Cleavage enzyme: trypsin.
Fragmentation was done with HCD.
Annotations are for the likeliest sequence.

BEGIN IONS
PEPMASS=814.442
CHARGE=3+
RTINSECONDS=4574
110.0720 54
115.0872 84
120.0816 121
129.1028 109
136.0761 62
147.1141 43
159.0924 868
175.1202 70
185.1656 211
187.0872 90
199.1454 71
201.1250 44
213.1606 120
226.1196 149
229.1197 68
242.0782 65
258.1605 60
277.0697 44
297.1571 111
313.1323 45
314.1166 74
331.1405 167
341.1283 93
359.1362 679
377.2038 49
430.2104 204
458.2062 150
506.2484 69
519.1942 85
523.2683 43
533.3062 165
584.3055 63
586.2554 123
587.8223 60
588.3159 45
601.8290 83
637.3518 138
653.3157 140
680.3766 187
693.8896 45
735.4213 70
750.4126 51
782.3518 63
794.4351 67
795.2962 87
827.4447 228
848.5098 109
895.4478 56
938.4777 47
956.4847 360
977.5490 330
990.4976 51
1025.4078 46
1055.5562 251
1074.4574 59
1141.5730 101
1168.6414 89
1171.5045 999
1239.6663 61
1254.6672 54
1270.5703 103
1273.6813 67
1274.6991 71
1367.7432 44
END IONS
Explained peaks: 175.1202: y1 +R; 533.3062: y5; 680.3766: y6 +F; 827.4447: y7 +F; 956.4847: y8 +E; 1055.5562: y9 +V; 1168.6414: y10 +L; 1239.6663: y11 +A; 1367.7432: y12 +Q; 213.1606: b2 +VI; 735.4213: b7; 848.5098: b8 +I; 977.5490: b9 +E; 601.8290: b11²⁺ +PQ; 1273.6813: b12 +A; 637.3518: b12²⁺; 693.8896: b13²⁺ +L; 938.4777: y8-H2O; 185.1656: a2; 297.1571: int(PQA); 110.0720: imm(H); 120.0816: imm(F)
Top hit: VIVNTHAIEPQALVEFFGTLSR (very high)
Formula: C112H177N29O32 | Calculated monoisotopic mass: 2440.3114 Da | Share of listed intensity explained: 34% | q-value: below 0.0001 | Order taken from the database: V1-I2, V3-A7, G18-S21